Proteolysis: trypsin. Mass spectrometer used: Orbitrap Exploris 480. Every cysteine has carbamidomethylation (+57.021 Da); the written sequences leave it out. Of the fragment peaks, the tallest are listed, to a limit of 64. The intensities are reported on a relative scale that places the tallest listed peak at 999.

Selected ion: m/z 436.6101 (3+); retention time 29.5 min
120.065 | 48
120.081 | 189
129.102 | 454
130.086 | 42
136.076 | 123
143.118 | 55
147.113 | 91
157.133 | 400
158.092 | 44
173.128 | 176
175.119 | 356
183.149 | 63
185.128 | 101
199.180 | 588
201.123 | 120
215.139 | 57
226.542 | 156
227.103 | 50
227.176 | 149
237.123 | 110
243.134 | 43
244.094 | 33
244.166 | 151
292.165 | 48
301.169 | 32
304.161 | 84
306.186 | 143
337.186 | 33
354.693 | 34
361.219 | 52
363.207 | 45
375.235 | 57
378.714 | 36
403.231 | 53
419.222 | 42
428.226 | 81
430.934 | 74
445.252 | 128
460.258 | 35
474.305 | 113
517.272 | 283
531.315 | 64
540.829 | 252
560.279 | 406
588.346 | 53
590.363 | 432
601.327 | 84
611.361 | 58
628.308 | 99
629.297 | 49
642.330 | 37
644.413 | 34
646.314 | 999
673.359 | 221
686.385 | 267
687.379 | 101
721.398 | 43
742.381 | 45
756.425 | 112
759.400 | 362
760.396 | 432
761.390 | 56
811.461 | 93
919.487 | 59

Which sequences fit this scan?
KVLRPLPESLR (0.99)

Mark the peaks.
mz,ion
590.363,y10^2
175.119,y1
540.829,y9^2
811.461,y7
601.327,y5
430.934,precursor-NH3^3
375.235,y3
292.165,y5-H2O^2
158.092,y1-NH3
301.169,y5^2

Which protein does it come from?
Membrane-associated Zn-dependent protease (Ferpe_0697, H9UBC7), residues 316 to 326.

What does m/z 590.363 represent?
The peak at m/z 590.363 is assigned to y10^2, which represents the last 10 residues (VLRPLPESLR), charge 2+.